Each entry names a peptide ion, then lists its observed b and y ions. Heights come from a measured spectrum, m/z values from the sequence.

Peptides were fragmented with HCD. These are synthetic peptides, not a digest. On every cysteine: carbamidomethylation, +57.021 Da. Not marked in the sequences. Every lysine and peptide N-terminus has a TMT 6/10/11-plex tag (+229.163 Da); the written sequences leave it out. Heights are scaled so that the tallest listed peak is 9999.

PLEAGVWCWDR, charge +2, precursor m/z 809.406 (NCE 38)
(175.119 9999) = y1
(290.146 600) = y2
(327.223 300) = b1
(440.307 2500) = b2
(476.225 1000) = y3
(569.350 4699) = b3
(636.256 800) = y4
(640.387 2099) = b4
(697.408 4699) = b5
(796.477 5400) = b6
(822.335 1000) = y5
(921.404 300) = y6
(978.425 1300) = y7
(982.556 1400) = b7
(1049.462 3000) = y8
(1142.587 700) = b8
(1178.505 1300) = y9
(1291.589 900) = y10

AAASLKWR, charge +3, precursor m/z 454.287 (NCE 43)
(175.119 9999) = y1
(301.207 5497) = b1
(359.732 200) = y3^2
(361.198 2199) = y2
(372.244 7299) = b2
(443.282 8798) = b3
(459.790 300) = y5^2
(495.308 400) = y6^2
(500.831 1800) = b6^2
(530.314 9101) = b4
(530.827 800) = y7^2
(643.398 1999) = b5
(718.456 400) = y3
(918.572 700) = y5
(989.609 600) = y6
(1060.646 700) = y7

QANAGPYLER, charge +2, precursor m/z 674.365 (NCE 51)
(175.119 9999) = y1
(304.162 700) = y2
(358.229 7402) = b1
(417.246 600) = y3
(429.266 3701) = b2
(543.309 8100) = b3
(580.309 300) = y4
(614.346 3200) = b4
(671.367 6899) = b5
(677.362 400) = y5
(734.383 300) = y6
(768.420 200) = b6
(805.420 200) = y7
(931.484 200) = b7
(990.500 200) = y9

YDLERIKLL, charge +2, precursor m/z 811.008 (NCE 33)
(393.234 1800) = b1
(436.318 1300) = y5^2
(500.839 300) = y6^2
(508.260 5497) = b2
(557.381 9999) = y7^2
(602.444 1500) = y3
(614.895 1500) = y8^2
(621.345 600) = b3
(688.919 5497) = b7^2
(715.528 1400) = y4
(745.461 4899) = b8^2
(750.387 2099) = b4
(871.629 2099) = y5
(906.488 1000) = b5
(1000.672 500) = y6
(1019.572 300) = b6
(1113.756 2900) = y7
(1228.783 1100) = y8

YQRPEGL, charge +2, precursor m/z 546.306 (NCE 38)
(132.102 3537) = y1
(189.123 4921) = y2
(318.166 615) = y3
(387.727 923) = b4^2
(393.234 9999) = b1
(415.219 7382) = y4
(452.248 8305) = b5^2
(480.759 1692) = b6^2
(521.292 7846) = b2
(571.320 1384) = y5
(677.393 1077) = b3
(699.378 2307) = y6

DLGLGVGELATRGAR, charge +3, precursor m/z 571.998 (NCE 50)
(175.119 4299) = y1
(230.143 200) = y4^2
(246.156 400) = y2
(280.667 200) = y5^2
(303.178 1999) = y3
(345.197 7099) = b1
(372.727 800) = y7^2
(458.281 2900) = b2
(459.279 600) = y4
(465.759 200) = y9^2
(515.303 9999) = b3
(543.804 100) = y11^2
(560.326 100) = y5
(628.387 2600) = b4
(628.857 100) = y13^2
(631.363 200) = y6
(685.408 5800) = b5
(744.448 100) = y7
(784.477 500) = b6
(841.498 700) = b7
(873.490 200) = y8
(930.512 600) = y9
(970.541 300) = b8

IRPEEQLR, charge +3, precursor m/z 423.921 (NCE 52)
(175.119 9999) = y1
(250.181 1000) = b2^2
(288.203 1600) = y2
(298.708 400) = b3^2
(343.254 5297) = b1
(363.229 2500) = b4^2
(416.262 1500) = y3
(427.750 600) = b5^2
(499.355 200) = b2
(545.304 1500) = y4
(674.347 900) = y5
(725.451 200) = b4
(771.400 1200) = y6

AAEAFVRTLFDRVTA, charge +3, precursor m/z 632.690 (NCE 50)
(191.103 1500) = y2
(301.207 2900) = b1
(372.244 3300) = b2
(411.229 200) = y7^2
(446.272 2600) = y4
(487.785 800) = b7^2
(501.287 9999) = b3
(538.309 600) = b8^2
(561.299 400) = y5
(572.324 7797) = b4
(594.851 500) = b9^2
(668.385 300) = b10^2
(708.367 600) = y6
(719.393 2800) = b5
(725.898 1800) = b11^2
(818.461 700) = b6
(821.452 600) = y7
(922.499 500) = y8
(1078.600 200) = y9

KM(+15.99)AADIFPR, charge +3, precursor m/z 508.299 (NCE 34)
(175.119 1968) = y1
(272.172 1147) = y2
(294.218 1476) = b1^2
(367.735 328) = b2^2
(403.254 328) = b3^2
(419.240 492) = y3
(438.772 328) = b4^2
(496.286 9833) = b5^2
(532.324 9999) = y4
(552.828 3115) = b6^2
(626.362 2131) = b7^2
(647.351 984) = y5
(674.889 328) = b8^2
(718.388 655) = y6
(789.425 655) = y7

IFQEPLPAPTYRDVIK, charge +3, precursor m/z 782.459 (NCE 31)
(343.254 3701) = b1
(376.276 1700) = y1
(430.282 200) = y5^2
(489.360 700) = y2
(490.323 1700) = b2
(511.813 300) = y6^2
(588.428 1200) = y3
(610.864 700) = y8^2
(618.381 1800) = b3
(646.382 100) = y9^2
(694.909 3200) = y10^2
(703.455 1000) = y4
(747.424 5898) = b4
(751.451 300) = y11^2
(799.977 9999) = y12^2
(821.961 800) = b12^2
(844.477 400) = b5
(864.498 1899) = y13^2
(879.475 1500) = b13^2
(928.528 2099) = y14^2
(929.009 1899) = b14^2
(957.561 2700) = b6
(985.551 900) = b15^2
(1002.062 7001) = y15^2
(1022.620 100) = y6
(1125.651 1300) = b8
(1220.720 600) = y8
(1323.751 200) = b10
(1388.810 1200) = y10
(1598.947 500) = y12